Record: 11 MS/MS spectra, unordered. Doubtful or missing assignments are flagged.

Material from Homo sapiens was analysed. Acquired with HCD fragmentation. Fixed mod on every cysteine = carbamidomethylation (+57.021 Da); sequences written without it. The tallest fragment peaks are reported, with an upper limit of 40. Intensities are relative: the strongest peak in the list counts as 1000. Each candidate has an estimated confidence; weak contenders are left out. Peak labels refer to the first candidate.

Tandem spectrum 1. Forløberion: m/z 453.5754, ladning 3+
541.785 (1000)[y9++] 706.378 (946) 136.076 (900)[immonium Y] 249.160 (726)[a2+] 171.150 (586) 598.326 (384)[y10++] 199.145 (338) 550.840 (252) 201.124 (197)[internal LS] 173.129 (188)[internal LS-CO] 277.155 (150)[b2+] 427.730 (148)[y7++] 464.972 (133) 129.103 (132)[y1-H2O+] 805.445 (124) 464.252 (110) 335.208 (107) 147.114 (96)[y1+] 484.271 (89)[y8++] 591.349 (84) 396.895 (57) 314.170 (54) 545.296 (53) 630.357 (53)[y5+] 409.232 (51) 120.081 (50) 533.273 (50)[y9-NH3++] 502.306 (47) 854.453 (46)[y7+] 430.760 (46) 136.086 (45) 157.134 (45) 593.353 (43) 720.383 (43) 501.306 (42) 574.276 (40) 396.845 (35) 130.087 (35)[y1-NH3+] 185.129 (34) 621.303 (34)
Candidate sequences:
1. YLDLSHNQLQK 0.99

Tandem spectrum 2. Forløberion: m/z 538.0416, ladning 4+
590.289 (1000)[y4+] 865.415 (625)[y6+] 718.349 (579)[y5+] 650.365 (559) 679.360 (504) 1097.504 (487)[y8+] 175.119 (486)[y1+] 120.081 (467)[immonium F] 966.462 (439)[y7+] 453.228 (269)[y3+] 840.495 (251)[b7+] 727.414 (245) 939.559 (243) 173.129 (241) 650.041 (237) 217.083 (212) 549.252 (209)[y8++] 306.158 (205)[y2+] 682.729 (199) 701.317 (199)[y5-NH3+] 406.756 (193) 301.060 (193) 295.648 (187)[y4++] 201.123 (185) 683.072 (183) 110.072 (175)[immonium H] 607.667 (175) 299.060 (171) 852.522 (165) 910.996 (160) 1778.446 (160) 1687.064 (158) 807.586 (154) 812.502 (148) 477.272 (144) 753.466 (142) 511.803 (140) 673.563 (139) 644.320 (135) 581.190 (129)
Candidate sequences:
1. KKEGLRQLVMTFQHFMR 0.99

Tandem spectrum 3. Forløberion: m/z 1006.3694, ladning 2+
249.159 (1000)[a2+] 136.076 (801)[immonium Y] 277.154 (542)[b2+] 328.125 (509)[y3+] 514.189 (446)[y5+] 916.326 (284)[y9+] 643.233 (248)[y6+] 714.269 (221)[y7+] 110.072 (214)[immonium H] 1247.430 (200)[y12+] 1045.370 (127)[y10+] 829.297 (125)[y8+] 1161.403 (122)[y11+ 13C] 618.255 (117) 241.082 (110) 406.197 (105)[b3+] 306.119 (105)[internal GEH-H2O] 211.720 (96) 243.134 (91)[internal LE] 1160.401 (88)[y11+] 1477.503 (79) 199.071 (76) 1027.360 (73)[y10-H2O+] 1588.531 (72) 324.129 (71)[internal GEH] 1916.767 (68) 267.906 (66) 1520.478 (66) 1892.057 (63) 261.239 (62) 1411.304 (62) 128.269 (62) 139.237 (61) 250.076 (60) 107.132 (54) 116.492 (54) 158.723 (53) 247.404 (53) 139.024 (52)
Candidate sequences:
1. YLEEDNSDESDAEGEHGD selected as M+1 0.85

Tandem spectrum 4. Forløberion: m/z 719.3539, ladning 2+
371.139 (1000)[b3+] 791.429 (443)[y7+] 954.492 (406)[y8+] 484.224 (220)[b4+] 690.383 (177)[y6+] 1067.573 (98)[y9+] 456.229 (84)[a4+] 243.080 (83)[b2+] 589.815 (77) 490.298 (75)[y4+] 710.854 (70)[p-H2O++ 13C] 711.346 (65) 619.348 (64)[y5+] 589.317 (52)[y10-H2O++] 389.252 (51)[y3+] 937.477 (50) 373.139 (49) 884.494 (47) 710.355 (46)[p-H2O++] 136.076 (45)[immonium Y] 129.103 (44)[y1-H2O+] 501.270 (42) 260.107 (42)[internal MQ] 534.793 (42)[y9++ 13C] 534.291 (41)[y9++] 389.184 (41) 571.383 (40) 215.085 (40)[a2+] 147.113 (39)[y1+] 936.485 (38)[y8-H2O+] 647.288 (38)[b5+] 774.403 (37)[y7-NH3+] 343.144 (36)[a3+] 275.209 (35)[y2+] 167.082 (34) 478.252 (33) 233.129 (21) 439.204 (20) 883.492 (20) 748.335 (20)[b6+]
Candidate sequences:
1. [-17.0265]-QMQLYTAETNKK 0.99

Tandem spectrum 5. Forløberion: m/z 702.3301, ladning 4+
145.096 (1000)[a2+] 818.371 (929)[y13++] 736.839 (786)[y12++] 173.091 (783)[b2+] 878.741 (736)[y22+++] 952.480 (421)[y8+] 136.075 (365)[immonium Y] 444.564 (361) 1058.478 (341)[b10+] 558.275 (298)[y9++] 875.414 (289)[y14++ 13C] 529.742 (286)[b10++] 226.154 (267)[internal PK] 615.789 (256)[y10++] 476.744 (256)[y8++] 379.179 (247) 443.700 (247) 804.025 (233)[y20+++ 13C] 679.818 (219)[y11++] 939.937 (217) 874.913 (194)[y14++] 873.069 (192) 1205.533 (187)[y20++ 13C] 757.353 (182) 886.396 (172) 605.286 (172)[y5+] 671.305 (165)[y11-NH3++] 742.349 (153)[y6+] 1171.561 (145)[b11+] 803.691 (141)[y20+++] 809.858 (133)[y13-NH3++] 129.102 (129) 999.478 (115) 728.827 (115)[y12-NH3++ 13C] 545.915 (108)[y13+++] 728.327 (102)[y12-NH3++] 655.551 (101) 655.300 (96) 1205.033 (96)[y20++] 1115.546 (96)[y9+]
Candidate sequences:
1. TAPKPTM[+15.9949]ADELYNQDYPIHSVEDR 0.90

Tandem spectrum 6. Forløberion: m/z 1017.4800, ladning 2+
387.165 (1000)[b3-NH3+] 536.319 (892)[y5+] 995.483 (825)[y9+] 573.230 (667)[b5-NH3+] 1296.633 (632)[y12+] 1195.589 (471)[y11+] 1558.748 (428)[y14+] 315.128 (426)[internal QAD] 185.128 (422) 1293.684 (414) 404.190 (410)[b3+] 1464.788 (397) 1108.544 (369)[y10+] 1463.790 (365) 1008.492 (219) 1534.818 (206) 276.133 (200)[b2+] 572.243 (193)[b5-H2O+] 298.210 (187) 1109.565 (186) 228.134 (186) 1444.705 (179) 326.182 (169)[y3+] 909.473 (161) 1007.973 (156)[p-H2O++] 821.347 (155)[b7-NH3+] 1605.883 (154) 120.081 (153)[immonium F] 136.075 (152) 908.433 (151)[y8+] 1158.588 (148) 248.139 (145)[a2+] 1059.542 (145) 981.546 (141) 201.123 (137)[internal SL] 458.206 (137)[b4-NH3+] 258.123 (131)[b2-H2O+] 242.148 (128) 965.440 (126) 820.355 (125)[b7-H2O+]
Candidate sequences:
1. QFQADFTSLSDQEPLHVA selected as M+1 0.90

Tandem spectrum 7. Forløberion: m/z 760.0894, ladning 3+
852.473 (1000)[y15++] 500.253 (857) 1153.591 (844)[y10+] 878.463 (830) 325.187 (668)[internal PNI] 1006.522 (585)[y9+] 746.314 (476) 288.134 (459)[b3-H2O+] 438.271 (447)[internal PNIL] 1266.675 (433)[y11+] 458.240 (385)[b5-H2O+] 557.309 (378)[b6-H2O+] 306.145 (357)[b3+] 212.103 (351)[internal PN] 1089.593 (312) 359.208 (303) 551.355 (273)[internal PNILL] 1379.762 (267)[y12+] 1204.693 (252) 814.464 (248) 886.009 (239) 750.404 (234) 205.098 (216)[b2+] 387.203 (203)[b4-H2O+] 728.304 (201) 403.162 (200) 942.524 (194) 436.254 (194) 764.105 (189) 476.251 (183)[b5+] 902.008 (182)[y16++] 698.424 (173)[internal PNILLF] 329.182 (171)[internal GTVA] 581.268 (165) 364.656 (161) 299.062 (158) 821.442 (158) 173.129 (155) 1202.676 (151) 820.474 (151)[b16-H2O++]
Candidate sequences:
1. FGTVAVPNILLFQ[+0.9840]GAKPMARF 0.75
2. FGTVAVPNILLFQGAKPMAR[+0.9840]F 0.15

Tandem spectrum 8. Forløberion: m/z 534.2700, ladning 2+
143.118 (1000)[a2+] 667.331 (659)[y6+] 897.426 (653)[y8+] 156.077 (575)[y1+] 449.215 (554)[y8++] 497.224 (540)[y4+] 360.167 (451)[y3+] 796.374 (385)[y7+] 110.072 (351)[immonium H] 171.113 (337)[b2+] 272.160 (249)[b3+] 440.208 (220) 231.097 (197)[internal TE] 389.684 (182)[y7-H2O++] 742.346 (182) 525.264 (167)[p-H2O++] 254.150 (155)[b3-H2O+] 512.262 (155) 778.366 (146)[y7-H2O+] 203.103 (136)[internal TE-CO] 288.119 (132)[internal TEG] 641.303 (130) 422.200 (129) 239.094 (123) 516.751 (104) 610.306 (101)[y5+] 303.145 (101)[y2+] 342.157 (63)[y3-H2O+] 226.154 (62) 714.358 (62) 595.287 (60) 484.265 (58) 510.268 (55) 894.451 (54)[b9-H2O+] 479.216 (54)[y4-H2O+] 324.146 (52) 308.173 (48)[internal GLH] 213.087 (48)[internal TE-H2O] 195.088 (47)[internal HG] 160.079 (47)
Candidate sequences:
1. GLTEGLHGFH 0.99

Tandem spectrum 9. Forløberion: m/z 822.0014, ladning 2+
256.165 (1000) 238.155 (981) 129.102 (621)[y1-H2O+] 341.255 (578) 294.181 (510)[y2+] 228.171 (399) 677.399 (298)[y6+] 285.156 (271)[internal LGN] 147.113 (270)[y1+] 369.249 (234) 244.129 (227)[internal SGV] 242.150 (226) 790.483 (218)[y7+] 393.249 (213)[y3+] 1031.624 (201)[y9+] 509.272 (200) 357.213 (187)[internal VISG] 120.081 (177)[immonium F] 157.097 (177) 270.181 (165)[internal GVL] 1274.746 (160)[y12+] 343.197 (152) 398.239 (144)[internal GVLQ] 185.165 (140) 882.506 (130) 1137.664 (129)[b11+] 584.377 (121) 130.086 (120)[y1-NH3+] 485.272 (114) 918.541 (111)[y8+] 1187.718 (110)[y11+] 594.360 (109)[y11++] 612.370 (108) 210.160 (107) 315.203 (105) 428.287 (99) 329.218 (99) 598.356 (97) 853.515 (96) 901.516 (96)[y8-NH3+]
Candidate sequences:
1. RVISGVLQLGNIVFK 0.90

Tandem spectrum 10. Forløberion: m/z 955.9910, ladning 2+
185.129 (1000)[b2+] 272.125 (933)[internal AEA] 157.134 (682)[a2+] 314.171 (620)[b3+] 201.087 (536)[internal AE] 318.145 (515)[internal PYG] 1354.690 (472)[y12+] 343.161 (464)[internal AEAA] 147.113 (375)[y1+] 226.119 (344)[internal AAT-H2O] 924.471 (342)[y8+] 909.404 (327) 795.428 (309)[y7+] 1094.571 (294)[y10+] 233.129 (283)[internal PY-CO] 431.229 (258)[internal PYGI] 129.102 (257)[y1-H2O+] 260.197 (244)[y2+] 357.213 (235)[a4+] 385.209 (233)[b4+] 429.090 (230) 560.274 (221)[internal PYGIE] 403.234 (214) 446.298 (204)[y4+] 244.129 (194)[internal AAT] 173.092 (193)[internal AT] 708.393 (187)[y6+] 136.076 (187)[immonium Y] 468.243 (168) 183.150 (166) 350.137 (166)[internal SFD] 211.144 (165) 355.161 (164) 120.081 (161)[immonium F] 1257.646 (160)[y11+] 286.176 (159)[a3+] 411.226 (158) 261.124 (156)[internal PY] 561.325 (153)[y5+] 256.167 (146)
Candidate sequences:
1. LAEAATPYGIESFDSVLK 0.99

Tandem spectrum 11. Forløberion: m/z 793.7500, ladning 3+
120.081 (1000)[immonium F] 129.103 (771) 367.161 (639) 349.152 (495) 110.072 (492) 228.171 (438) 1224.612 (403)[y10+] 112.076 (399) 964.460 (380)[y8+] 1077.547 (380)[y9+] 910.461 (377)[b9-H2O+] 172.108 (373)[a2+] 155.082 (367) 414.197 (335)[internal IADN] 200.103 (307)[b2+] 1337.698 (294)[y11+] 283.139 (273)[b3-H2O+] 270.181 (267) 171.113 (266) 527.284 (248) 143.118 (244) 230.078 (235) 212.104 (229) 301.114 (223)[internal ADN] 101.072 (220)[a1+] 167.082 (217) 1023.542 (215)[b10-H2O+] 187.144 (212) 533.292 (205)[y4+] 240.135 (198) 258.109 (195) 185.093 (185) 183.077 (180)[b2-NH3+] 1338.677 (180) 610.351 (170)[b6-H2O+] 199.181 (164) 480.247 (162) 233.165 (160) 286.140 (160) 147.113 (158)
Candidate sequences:
1. QATTIIADNIIFLSDQTKEKE selected as M+1 0.85
2. QATTIIADN[+0.9840]IIFLSDQTKEKE 0.05